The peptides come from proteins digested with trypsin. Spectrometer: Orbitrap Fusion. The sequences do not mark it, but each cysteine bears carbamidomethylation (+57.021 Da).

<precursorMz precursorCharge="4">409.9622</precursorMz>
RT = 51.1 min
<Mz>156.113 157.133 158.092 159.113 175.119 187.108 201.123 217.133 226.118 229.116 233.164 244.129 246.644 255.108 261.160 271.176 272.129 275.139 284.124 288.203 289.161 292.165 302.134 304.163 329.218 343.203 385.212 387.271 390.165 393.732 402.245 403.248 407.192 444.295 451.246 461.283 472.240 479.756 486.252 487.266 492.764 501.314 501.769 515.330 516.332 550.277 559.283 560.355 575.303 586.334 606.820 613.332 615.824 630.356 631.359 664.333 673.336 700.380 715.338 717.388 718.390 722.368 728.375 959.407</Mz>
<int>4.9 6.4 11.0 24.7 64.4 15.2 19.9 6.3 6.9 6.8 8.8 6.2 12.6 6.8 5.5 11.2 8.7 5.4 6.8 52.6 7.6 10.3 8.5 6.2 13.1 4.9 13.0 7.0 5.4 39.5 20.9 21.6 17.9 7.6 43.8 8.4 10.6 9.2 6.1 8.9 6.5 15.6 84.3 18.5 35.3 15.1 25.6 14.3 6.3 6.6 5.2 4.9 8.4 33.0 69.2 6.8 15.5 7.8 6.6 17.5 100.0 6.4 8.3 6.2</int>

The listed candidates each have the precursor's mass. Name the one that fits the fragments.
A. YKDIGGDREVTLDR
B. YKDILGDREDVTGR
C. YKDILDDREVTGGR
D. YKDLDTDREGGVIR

D, YKDLDTDREGGVIR.

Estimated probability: 99%
Fragment annotation: 158.092 [y1-NH3], 175.119 [y1], 201.123 [internal DL-CO], 229.116 [internal DL], 244.129 [internal KD], 271.176 [y2-NH3], 275.139 [b2-NH3], 288.203 [y2], 292.165 [b2], 387.271 [y3], 390.165 [b3-NH3], 393.732 [y7++], 407.192 [b3], 444.295 [y4], 451.246 [y8++], 472.240 [internal KDLD], 492.764 [y9-H2O++], 501.314 [y5], 501.769 [y9++], 550.277 [y10-H2O++], 559.283 [y10++], 606.820 [y11-H2O++], 613.332 [y6-NH3], 615.824 [y11++], 630.356 [y6], 664.333 [y12-H2O++], 673.336 [y12++], 728.375 [y13-H2O++]
Another precursor seems to contribute: VSDILNR [z=2] - 187.108 [b2], 289.161 [y2], 302.134 [b3], 402.245 [y3], 515.330 [y4], 717.388 [y6]